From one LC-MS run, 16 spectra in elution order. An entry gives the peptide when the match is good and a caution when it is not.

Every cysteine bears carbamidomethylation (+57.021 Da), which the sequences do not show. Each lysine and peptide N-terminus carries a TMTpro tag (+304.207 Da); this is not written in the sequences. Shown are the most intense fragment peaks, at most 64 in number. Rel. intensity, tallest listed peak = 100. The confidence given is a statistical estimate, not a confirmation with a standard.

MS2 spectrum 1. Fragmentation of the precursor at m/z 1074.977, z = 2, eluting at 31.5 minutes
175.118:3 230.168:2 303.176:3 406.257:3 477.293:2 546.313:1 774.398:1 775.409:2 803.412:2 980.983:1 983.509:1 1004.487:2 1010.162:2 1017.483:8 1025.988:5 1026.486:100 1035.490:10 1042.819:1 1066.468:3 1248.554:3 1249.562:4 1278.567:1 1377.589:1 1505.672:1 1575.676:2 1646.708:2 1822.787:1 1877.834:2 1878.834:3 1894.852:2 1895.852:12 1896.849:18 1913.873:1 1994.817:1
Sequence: TAS[+79.9663]QEGCQELTQEQR, probability 90%
Fragment ions:
1025.988  p-H3PO4++
1249.562  y10+ isotope
175.118  y1+
1066.468  p-NH3++
303.176  y2+
1248.554  y10+
406.257  b1+
803.412  b5-H3PO4+
477.293  b2+
546.313  b3-H3PO4+
774.398  y6+
1377.589  y11+
1505.672  y12+

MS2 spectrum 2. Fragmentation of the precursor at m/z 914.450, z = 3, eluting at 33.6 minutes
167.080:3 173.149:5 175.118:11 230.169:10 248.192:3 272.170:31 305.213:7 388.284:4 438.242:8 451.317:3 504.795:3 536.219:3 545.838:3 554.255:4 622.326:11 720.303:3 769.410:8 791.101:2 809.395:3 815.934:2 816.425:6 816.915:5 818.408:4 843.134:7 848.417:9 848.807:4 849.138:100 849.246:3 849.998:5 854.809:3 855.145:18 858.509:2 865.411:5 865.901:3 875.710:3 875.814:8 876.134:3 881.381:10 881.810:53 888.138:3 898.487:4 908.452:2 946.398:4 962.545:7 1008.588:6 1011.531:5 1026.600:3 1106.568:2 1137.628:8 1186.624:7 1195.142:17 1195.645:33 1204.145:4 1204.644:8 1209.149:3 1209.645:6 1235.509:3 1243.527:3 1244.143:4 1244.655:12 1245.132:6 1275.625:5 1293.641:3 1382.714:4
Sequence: S[+79.9663]KSDGEAKPEPSPS[+79.9663]PR, probability 55% / SKS[+79.9663]DGEAKPEPSPS[+79.9663]PR, probability 30%
The peaks do not settle the modification site.
Fragment ions, taking the likeliest candidate:
272.170  y2+
622.326  y6-H3PO4+
175.118  y1+
848.417  y8-H3PO4+
769.410  y12-H3PO4++
438.242  y4-H3PO4+
305.213  cleaved tag
962.545  b10-H3PO4++
1008.588  b4-H3PO4+
1011.531  b10++
898.487  b8++
946.398  y8+
818.408  y12++
536.219  y4+
504.795  b4-H3PO4++
720.303  y6+
809.395  y12-H2O++
908.452  p-H2O+++
1106.568  b4+

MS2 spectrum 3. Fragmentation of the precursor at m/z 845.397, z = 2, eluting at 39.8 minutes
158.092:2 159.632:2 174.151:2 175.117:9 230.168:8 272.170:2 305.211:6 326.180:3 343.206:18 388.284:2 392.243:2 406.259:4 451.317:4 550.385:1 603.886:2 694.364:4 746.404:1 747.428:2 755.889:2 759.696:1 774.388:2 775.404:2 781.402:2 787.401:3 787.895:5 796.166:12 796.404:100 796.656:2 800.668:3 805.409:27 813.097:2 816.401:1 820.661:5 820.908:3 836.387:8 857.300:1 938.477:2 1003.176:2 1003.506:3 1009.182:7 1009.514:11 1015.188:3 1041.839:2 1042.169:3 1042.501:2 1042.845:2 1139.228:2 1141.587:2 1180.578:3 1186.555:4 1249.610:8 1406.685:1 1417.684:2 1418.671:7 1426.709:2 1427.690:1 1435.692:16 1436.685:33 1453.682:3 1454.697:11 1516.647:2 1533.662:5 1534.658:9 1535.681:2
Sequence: TGSGSPFAGNS[+79.9663]PAR, probability 99%
Fragment ions:
796.404  p-H3PO4++
343.206  y3+
1009.514  b8+
175.117  y1+
1249.610  b11-H3PO4+
836.387  p-H2O++
305.211  cleaved tag
694.364  b5+
406.259  b1+
1186.555  y13-H3PO4+
326.180  y3-NH3+
1180.578  b10+
938.477  b7+
1417.684  b13-H3PO4+
158.092  y1-NH3+
1042.501  y11-H3PO4+

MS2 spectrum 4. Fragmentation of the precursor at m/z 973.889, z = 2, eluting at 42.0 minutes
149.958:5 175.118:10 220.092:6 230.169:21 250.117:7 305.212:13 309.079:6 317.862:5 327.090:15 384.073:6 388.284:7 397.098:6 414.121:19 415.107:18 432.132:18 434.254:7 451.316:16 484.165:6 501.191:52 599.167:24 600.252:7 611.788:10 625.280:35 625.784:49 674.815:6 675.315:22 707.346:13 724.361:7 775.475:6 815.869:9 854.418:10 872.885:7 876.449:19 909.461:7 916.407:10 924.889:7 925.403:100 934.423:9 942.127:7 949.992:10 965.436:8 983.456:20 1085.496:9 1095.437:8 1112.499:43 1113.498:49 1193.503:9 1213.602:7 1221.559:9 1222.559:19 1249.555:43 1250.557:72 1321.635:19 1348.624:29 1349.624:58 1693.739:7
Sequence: ESEGFEEHVPS[+79.9663]DNS, probability 98%
Fragment ions:
501.191  y5-H3PO4+
625.784  b8++ isotope
1113.498  b7+ isotope
1249.555  b8+
1112.499  b7+
625.280  b8++
1348.624  b9+
599.167  y5+
983.456  b6+
305.212  cleaved tag
707.346  b4+
854.418  b5+
1221.559  a8+
434.254  b1+
600.252  y6-H3PO4+
674.815  b9++
220.092  y2+

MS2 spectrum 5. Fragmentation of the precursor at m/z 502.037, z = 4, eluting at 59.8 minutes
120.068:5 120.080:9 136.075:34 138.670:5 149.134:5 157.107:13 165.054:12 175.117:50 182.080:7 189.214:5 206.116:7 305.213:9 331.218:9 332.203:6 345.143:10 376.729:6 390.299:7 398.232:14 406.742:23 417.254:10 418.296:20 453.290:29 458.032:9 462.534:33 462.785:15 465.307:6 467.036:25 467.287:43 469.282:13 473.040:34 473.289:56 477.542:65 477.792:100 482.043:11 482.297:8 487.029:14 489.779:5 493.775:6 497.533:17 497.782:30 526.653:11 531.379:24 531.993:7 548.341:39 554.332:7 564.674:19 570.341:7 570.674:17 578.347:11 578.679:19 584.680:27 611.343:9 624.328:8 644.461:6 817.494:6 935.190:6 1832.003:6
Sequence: LLLERPS[+79.9663]PIRDRR, probability 99%
Fragment ions:
477.792  p-H3PO4++++ isotope
477.542  p-H3PO4++++
175.117  y1+
548.341  b7-H3PO4++
497.782  p-NH3++++
531.379  b2+
406.742  y6++
418.296  b1+
497.533  p-H2O++++
398.232  y6-NH3++
157.107  y1-H2O+
331.218  y2+
305.213  cleaved tag
390.299  a1+
644.461  b3+
465.307  b5++
489.779  y8-H3PO4++

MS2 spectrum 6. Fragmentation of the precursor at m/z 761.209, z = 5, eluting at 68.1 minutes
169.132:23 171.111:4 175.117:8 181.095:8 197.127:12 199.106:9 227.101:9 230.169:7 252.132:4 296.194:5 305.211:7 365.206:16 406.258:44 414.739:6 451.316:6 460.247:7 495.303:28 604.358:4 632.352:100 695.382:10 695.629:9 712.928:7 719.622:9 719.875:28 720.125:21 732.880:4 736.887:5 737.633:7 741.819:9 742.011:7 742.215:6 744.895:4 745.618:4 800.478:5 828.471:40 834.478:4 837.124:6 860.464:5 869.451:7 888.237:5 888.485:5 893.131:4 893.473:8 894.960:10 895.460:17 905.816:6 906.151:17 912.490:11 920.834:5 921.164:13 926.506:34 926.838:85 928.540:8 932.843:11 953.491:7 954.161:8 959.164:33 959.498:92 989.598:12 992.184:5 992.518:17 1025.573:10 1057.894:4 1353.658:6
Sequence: TPEPVVPTAPELRPSTSTDRPVT[+79.9663]PKPTSR, probability 70% / TPEPVVPTAPELRPS[+79.9663]TSTDRPVTPKPTSR, probability 5% / TPEPVVPT[+79.9663]APELRPSTSTDRPVTPKPTSR, probability 5% / TPEPVVPTAPELRPSTS[+79.9663]TDRPVTPKPTSR, probability 5%
The peaks do not settle the modification site.
Fragment ions, taking the likeliest candidate:
632.352  b3+
959.498  y23+++ isotope
406.258  b1+
828.471  b5+
959.164  y23+++
495.303  y6++
169.132  internal PV-CO
989.598  y6+
197.127  internal PV
227.101  internal PE
199.106  internal PT
181.095  internal PT-H2O
893.473  y21+++ isotope
175.117  y1+
869.451  y20+++
712.928  y10-H3PO4++
305.211  cleaved tag
460.247  y4+
800.478  a5+
992.184  y24+++
296.194  internal PVV
893.131  y21+++
604.358  a3+
171.111  internal PT-CO

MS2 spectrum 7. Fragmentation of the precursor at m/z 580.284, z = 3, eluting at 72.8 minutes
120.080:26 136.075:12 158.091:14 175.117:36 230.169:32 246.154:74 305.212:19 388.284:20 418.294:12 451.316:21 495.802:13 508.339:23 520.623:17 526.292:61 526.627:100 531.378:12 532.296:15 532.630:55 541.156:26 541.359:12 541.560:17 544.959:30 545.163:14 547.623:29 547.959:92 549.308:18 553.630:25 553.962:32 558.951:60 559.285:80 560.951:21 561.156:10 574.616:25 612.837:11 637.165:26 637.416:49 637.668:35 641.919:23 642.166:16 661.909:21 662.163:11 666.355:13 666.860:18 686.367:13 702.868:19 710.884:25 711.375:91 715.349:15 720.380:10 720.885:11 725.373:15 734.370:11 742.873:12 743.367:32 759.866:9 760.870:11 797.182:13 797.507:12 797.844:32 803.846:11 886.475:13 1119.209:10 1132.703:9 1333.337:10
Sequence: LLSFRS[+79.9663]M[+15.9949]EEAR, probability 60% / LLS[+79.9663]FRSM[+15.9949]EEAR, probability 30%
The peaks do not settle the modification site.
Fragment ions, taking the likeliest candidate:
246.154  y2+
175.117  y1+
547.623  p-H3PO4+++
120.080  imm. F
574.616  p-NH3+++
305.212  cleaved tag
158.091  y1-NH3+
495.802  b6-H3PO4++
531.378  b2+
418.294  b1+

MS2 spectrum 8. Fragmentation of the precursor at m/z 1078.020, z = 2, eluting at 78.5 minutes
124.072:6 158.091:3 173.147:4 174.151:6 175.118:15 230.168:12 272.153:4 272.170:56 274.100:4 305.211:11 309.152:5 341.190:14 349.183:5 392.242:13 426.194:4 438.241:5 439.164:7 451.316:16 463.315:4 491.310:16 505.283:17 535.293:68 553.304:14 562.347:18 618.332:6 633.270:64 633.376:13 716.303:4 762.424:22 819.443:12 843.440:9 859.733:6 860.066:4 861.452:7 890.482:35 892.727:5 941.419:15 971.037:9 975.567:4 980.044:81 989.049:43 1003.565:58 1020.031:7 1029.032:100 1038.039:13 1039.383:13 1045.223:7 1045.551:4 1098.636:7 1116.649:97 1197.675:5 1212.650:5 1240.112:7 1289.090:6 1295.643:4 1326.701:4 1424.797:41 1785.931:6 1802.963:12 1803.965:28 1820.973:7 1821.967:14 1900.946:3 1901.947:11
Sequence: SVAAEGALLPQT[+79.9663]PPS[+79.9663]PR, probability 99%
Fragment ions:
1029.032  p-H3PO4++
1116.649  b9+
535.293  y5-H3PO4+
633.270  y5+
1003.565  b8+
272.170  y2+
1424.797  b12-H3PO4+
890.482  b7+
762.424  b5+
562.347  b3+
491.310  b2+
941.419  y8-H3PO4+
175.118  y1+
341.190  y3-H3PO4+
1039.383  y8+
392.242  b1+
633.376  b4+
819.443  b6+
305.211  cleaved tag
439.164  y3+
1098.636  b9-H2O+
438.241  y4-H3PO4+
463.315  a2+
716.303  y6-H3PO4+
1295.643  y12-H3PO4+
975.567  a8+
158.091  y1-NH3+

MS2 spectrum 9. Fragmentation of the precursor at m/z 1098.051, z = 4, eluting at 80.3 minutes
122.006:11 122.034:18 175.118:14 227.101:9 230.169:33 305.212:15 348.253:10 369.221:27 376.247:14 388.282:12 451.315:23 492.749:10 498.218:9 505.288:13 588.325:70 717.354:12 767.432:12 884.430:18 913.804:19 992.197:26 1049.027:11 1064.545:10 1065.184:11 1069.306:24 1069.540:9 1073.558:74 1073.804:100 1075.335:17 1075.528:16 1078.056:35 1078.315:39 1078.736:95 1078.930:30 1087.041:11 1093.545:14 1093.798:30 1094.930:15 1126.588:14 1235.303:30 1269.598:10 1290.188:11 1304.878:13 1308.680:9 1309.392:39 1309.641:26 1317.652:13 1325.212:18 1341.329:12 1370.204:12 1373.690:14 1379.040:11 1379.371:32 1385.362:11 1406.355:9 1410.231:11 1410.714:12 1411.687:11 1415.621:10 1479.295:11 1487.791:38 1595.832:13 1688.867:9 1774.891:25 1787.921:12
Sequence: AET[+79.9663]PTESVSEPEVATKQELQEEEEQTKPPR, probability 85%
Fragment ions:
1073.804  p-H3PO4++++ isotope
1073.558  p-H3PO4++++
588.325  b3-H3PO4+
1487.791  y20++
1235.303  y27+++
1093.798  p-NH3++++
369.221  y3+
992.197  y20+++
1325.212  y17++
305.212  cleaved tag
1093.545  p-H2O++++
175.118  y1+
376.247  b1+
1595.832  y22++
1317.652  b10-H3PO4+
505.288  b2+
1787.921  y12+
1479.295  y20-NH3++
348.253  a1+
1415.621  b10+
1688.867  y24++

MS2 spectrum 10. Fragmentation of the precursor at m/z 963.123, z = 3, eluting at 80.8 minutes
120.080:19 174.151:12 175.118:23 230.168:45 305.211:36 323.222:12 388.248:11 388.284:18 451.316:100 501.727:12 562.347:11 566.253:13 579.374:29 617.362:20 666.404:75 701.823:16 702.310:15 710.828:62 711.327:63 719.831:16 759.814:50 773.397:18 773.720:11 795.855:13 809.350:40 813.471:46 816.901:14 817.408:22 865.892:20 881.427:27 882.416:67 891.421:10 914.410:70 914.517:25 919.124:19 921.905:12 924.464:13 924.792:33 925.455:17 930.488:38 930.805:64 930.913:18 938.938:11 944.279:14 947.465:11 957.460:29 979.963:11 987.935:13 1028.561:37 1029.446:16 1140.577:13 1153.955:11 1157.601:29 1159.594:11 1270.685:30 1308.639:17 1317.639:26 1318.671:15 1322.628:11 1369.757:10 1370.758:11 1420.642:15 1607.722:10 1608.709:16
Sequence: RSS[+79.9663]SAEESGQDVLENTFSQK, probability 35% / RS[+79.9663]SSAEESGQDVLENTFSQK, probability 30% / RSSS[+79.9663]AEESGQDVLENTFSQK, probability 30%
The peaks do not settle the modification site.
Fragment ions, taking the likeliest candidate:
451.316  y1+
666.404  y3+
711.327  b11-H3PO4++ isotope
710.828  b11-H3PO4++
759.814  b11++
813.471  y4+
809.350  b12++
1028.561  y6+
305.211  cleaved tag
1270.685  y8+
579.374  y2+
1157.601  y7+
957.460  p-NH3+++
881.427  b14-H3PO4++
914.517  y5+
817.408  b13-H3PO4++ isotope
865.892  b13++
617.362  b3-H3PO4+
120.080  imm. F
1029.446  b16-NH3++
1420.642  b11-H3PO4+
702.310  b10++
816.901  b13-H3PO4++
1140.577  y7-NH3+
566.253  b7++
501.727  b6++
921.905  b14-NH3++
562.347  y2-NH3+
1370.758  y9+ isotope
1369.757  y9+

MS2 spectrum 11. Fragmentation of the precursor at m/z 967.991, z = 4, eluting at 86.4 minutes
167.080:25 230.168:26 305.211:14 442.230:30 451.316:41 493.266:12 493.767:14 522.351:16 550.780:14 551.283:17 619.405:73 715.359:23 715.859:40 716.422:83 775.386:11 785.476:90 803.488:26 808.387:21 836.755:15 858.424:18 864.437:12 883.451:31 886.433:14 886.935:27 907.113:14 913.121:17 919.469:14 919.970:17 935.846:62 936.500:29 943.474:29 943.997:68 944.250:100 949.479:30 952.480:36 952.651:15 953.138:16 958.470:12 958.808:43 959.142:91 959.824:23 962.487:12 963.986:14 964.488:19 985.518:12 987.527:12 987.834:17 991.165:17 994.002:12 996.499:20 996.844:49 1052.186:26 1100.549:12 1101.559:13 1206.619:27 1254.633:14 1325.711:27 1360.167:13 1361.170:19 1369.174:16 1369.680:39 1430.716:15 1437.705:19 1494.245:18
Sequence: RPTPNDDTLDEGVGLVHSNIATEHIPS[+79.9663]PAK, probability 90%
Fragment ions:
785.476  y5-H3PO4+
619.405  y3+
451.316  y1+
715.859  b10++ isotope
883.451  y5+
442.230  y5++
943.474  y14++
886.935  b14++ isotope
715.359  b10++
808.387  b12++
551.283  b7++ isotope
522.351  y2+
305.211  cleaved tag
550.780  b7++
886.433  b14++
493.767  b6++ isotope
1360.167  b23-NH3++
1101.559  b7+ isotope
958.470  b24+++
493.266  b6++
985.518  b6+
1100.549  b7+

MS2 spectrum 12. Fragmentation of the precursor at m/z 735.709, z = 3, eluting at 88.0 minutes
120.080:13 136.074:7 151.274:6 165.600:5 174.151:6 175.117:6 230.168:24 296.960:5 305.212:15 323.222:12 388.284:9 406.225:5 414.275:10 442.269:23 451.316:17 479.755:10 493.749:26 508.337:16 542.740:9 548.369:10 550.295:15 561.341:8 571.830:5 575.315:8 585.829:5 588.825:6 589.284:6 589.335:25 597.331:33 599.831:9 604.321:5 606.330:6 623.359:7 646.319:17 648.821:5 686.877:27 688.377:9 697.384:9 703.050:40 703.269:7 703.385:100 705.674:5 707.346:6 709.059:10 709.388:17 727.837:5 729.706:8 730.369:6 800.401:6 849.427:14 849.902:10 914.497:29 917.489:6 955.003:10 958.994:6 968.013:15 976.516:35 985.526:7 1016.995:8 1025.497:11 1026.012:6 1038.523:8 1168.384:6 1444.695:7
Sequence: HFPLDLRTS[+79.9663]MDGK, probability 55% / HFPLDLRT[+79.9663]SMDGK, probability 40%
The peaks do not settle the modification site.
Fragment ions, taking the likeliest candidate:
703.385  p-H3PO4+++ isotope
703.050  p-H3PO4+++
597.331  y8-H3PO4++
914.497  b5+
589.335  b2+
442.269  b1+
451.316  y1+
646.319  y8++
508.337  y2+
305.212  cleaved tag
120.080  imm. F
414.275  a1+
561.341  a2+
729.706  p-H2O+++
623.359  y3+

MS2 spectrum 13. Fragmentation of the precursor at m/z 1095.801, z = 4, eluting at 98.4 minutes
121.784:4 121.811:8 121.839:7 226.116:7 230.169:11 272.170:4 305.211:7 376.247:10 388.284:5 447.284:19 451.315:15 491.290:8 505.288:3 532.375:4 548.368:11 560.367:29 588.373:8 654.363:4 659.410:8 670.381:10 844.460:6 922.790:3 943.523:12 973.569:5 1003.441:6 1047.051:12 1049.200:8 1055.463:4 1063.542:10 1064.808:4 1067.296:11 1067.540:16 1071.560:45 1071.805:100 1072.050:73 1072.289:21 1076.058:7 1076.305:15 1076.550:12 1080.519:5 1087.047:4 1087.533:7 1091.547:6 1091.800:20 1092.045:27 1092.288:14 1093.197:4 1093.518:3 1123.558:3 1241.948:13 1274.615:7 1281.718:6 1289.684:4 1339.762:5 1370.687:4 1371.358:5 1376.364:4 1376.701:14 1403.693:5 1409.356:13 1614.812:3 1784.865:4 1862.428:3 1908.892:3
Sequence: AAIPPPVYEEQDRPRS[+79.9663]PTGPSNSFLANMGGTVAHK, probability 75%
Fragment ions:
560.367  b3+
1092.045  p-NH3++++ 2nd isotope
1091.800  p-NH3++++ isotope
447.284  b2+
451.315  y1+
1092.288  p-NH3++++ 3rd isotope
376.247  b1+
588.373  y2+
659.410  y3+
305.211  cleaved tag
1087.533  b16-NH3++
1091.547  p-NH3++++
973.569  y7+
1289.684  y10+
532.375  a3+
922.790  y23+++
1614.812  b12+

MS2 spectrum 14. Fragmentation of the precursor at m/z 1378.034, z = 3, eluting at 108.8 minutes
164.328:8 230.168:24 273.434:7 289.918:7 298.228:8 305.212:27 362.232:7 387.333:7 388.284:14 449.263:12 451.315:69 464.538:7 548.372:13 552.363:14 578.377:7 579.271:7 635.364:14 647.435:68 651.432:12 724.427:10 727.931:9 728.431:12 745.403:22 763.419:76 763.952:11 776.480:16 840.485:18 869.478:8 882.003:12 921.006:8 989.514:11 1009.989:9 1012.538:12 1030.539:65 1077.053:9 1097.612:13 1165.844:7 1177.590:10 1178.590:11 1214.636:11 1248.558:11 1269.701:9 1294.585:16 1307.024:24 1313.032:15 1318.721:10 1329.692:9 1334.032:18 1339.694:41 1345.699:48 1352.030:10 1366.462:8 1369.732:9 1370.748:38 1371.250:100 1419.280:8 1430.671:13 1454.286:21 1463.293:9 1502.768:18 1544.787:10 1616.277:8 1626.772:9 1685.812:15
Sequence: GSVSQPST[+79.9663]PS[+79.9663]PPKPTGIFQTSANSSFEPVK, probability 60% / GSVSQPS[+79.9663]TPS[+79.9663]PPKPTGIFQTSANSSFEPVK, probability 30%
The peaks do not settle the modification site.
Fragment ions, taking the likeliest candidate:
1371.250  y20++ isotope
763.419  b5+
451.315  y1+
647.435  y3+
1030.539  b8-H3PO4+
1370.748  y20++
305.212  cleaved tag
745.403  b5-H2O+
1502.768  y22++
1294.585  b10-H3PO4+
776.480  y4+
635.364  b4+
1097.612  y7+
449.263  b2+
1369.732  y10+
1009.989  b13++
362.232  b1+

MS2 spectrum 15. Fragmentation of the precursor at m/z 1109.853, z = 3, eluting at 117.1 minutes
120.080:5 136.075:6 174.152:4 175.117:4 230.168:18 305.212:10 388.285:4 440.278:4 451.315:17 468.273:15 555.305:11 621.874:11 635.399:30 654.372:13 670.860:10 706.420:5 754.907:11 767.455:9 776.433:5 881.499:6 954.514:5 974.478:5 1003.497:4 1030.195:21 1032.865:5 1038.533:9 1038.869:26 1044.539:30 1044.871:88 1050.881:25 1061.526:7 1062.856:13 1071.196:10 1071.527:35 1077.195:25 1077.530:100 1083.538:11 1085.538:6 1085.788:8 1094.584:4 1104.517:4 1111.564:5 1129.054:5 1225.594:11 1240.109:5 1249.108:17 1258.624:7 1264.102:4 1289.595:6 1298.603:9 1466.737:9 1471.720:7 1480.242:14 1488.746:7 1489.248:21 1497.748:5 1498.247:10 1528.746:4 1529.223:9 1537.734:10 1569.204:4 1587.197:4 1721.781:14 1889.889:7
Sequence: YSVLNNDDYFADVS[+79.9663]PLRATS[+79.9663]PSK, probability 90% / YSVLNNDDYFADVS[+79.9663]PLRAT[+79.9663]SPSK, probability 10%
The peaks do not settle the modification site.
Fragment ions, taking the likeliest candidate:
635.399  y3+
1077.195  p-H3PO4+++
451.315  y1+
468.273  b1+
1721.781  b12+
654.372  b3+
1225.594  b8+
621.874  y9-H3PO4++
555.305  b2+
754.907  y11-H3PO4++
670.860  y9++
305.212  cleaved tag
767.455  b4+
136.075  imm. Y
881.499  b5+
974.478  y6+
120.080  imm. F
440.278  a1+

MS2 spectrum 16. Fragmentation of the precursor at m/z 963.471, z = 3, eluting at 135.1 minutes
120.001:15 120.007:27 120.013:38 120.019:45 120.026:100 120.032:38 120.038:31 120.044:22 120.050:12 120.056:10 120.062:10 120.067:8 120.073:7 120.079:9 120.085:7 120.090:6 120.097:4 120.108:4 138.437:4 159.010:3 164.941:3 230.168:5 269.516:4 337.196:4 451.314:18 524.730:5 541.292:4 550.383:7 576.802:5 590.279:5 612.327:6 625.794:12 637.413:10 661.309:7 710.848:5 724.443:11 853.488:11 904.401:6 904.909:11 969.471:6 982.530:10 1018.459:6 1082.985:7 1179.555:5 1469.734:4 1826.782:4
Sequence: RGSMS[+79.9663]YLAAVEEEVEESSVK, probability 70% / RGS[+79.9663]MSYLAAVEEEVEESSVK, probability 20%
The peaks do not settle the modification site.
Fragment ions, taking the likeliest candidate:
451.314  y1+
625.794  b8++
724.443  y4+
904.909  b13++ isotope
853.488  y5+
637.413  y3+
982.530  y6+
661.309  b9++
550.383  y2+
1082.985  b16++
904.401  b13++
969.471  b15-H3PO4++
612.327  b9-H3PO4++
1018.459  b15++
710.848  b10++
590.279  b7++
576.802  b8-H3PO4++
1179.555  b7+
524.730  b6-H2O++
541.292  b7-H3PO4++

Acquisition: Organisms in this study: Homo sapiens and Bos taurus. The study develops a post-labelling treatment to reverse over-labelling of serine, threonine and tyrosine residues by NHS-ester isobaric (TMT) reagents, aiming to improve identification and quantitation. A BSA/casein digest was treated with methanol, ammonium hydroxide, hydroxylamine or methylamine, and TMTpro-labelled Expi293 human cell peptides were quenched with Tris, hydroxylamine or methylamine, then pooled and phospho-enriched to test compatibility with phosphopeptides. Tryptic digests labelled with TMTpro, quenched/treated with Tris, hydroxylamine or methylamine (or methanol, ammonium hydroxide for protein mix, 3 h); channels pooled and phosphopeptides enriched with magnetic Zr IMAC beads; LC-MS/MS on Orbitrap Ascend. Sample conditions: strain: Expi293; material: cell line tryptic peptides; treatment: pooled quench conditions; extract: phosphopeptide enriched (Zr IMAC); pooled channels: Tris, hydroxylamine, methylamine quench. Cleavage enzyme: trypsin. Mass spectrometer Orbitrap Ascend, fragmentation HCD.